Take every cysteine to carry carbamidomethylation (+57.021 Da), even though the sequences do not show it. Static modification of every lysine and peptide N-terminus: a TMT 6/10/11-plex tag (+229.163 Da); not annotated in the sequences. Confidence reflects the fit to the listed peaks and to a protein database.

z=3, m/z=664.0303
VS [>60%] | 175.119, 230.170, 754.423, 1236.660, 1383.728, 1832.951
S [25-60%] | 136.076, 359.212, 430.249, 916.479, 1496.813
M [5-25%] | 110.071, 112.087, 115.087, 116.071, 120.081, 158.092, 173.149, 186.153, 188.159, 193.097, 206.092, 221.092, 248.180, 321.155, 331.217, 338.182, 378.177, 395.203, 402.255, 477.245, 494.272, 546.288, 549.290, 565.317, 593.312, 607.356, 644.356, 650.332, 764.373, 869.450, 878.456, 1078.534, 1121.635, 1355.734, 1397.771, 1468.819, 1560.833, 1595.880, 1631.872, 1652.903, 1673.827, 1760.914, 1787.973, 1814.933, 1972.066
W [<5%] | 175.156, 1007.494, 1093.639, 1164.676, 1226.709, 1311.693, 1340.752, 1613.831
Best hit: EAYGNKDFIVGYR (0.99)
Modified residues: only the fixed ones | Formula: C86[13C]8H142N20[15N]2O25 | Calculated monoisotopic mass: 1989.0726 Da | Precursor error: -1.7 ppm | Matched intensity: 75% | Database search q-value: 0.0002 | Order not fixed by the main ion series: none
Annotation: 112.09: imm R-NH3, 120.08: imm F, 136.08: imm Y, 158.09: y1-NH3, 175.12: y1, 193.10: int(YG-CO), 221.09: int(YG), 230.17: cleaved tag, 321.16: y2-NH3, 331.22: a1, 338.18: y2, 359.21: b1, 378.18: y3-NH3, 395.20: y3, 402.26: a2, 430.25: b2, 477.25: y4-NH3, 494.27: y4, 565.32: a3, 593.31: b3, 607.36: y5, 644.36: int(GNKD), 650.33: b4, 754.42: y6, 764.37: b5, 869.45: y7, 1093.64: a6, 1121.64: b6, 1226.71: y8, 1236.66: b7, 1340.75: y9, 1355.73: a8, 1383.73: b8, 1397.77: y10, 1468.82: a9, 1496.81: b9, 1560.83: y11, 1595.88: b10, 1631.87: y12, 1652.90: b11

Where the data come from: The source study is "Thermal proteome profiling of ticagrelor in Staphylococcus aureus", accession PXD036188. Sampled organism(s): Staphylococcus aureus. Sample details: tmt mix: ticagrelor doses and temperatures (2D thermal proteome profiling). Peptides were produced with trypsin as the protease. MS instrument: Q Exactive.